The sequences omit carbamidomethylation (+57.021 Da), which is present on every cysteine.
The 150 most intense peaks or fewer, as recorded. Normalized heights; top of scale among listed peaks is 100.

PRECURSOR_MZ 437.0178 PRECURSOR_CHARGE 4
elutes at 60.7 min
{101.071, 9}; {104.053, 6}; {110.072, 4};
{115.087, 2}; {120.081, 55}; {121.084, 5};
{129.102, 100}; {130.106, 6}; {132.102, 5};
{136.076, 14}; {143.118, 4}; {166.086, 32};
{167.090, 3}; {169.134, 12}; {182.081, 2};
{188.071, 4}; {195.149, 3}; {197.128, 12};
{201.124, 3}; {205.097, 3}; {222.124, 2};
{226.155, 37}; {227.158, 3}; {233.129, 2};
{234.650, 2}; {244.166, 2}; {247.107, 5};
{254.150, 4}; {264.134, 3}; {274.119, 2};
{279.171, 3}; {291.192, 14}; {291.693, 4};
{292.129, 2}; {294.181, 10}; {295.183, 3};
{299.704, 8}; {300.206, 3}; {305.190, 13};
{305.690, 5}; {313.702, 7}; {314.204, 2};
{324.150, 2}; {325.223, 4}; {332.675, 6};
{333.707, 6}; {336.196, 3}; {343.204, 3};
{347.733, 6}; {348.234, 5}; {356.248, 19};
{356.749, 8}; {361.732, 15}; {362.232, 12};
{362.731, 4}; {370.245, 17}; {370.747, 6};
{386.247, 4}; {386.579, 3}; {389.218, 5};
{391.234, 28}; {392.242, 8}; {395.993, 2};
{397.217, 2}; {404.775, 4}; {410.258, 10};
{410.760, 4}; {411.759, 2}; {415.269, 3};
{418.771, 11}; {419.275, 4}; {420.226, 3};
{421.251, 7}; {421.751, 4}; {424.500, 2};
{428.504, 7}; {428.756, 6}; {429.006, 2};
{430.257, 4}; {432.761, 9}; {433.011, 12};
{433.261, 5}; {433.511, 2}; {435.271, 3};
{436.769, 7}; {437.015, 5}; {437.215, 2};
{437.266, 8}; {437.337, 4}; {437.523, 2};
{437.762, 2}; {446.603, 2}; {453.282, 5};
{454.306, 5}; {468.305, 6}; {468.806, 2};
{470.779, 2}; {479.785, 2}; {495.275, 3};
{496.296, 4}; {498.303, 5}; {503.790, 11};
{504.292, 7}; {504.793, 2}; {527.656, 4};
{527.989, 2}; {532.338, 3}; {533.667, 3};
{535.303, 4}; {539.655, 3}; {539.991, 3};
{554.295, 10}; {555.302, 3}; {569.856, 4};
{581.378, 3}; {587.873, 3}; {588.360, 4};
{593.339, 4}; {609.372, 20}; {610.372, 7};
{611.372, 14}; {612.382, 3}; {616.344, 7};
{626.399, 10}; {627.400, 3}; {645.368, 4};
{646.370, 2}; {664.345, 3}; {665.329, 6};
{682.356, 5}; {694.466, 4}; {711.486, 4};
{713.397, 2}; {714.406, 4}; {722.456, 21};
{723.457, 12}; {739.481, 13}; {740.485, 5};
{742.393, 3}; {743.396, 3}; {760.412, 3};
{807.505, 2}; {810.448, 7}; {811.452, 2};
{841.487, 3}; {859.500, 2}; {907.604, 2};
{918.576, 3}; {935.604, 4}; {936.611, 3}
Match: KERVLIPVKQYPKF (prob. 99%)
Modifications: none
Formula: C84H137N21O19
Calculated monoisotopic mass: 1744.0400 Da
Share of listed intensity explained: 59%
Bonds covered: 11 of 13
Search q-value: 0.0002
Protein match: KH domain-containing, RNA-binding, signal transduction-associated protein 1 (KHDRBS1, Q07666)
Location: 157-170
Marked peaks:
mz,ion
166.086,y1
294.181,y2
391.234,y3
554.295,y4
682.356,y5
810.448,y6
503.790,y8^2+
336.196,y8^3+
333.707,y11^4+
539.655,y13^3+
626.399,b5
313.702,b5^2+
739.481,b6
370.245,b6^2+
418.771,b7^2+
935.604,b8
468.305,b8^2+
665.329,y5-NH3
495.275,y8-NH3^2+
397.217,b3-NH3
609.372,b5-NH3
305.190,b5-NH3^2+
722.456,b6-NH3
361.732,b6-NH3^2+
410.258,b7-NH3^2+
918.576,b8-NH3
587.873,b10-NH3^2+
386.247,a3
711.486,a6
907.604,a8
432.761,precursor-NH3^4+
437.015,precursor^4+
169.134,internal PV-CO
197.128,internal PV
226.155,internal PK
264.134,internal QY-CO
292.129,internal QY
325.223,internal PVK
389.218,internal YPK
420.226,internal KQY
453.282,internal PVKQ
498.303,internal ERVL
616.344,internal PVKQY
713.397,internal PVKQYP
101.071,imm(Q)
120.081,imm(F)
136.076,imm(Y)
121.084,imm(F) isotope
167.090,y1 isotope
227.158,internal PK isotope
295.183,y2 isotope
305.690,b5-NH3^2+ isotope
314.204,b5^2+ isotope
362.232,b6-NH3^2+ isotope
362.731,b6-NH3^2+ 2nd isotope
370.747,b6^2+ isotope
410.760,b7-NH3^2+ isotope
419.275,b7^2+ isotope
433.011,precursor-NH3^4+ isotope
433.261,precursor-NH3^4+ 2nd isotope
433.511,precursor-NH3^4+ 3rd isotope
437.266,precursor^4+ isotope
468.806,b8^2+ isotope
504.292,y8^2+ isotope
504.793,y8^2+ 2nd isotope
539.991,y13^3+ isotope
555.302,y4 isotope
610.372,b5-NH3 isotope
627.400,b5 isotope
723.457,b6-NH3 isotope
740.485,b6 isotope
811.452,y6 isotope
936.611,b8 isotope

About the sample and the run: Origin (species): Homo sapiens. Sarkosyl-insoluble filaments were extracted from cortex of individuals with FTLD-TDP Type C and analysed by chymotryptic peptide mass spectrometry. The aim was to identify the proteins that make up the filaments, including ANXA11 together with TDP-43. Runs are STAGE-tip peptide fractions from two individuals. Experimental condition: material: prefrontal cortex, sarkosyl-insoluble filament extract; clinical group: FTLD-TDP type C; extract: sarkosyl-insoluble, chymotrypsin digest; fraction: 3. The protease here was chymotrypsin. Instrument: Q Exactive Plus (fragmentation by HCD).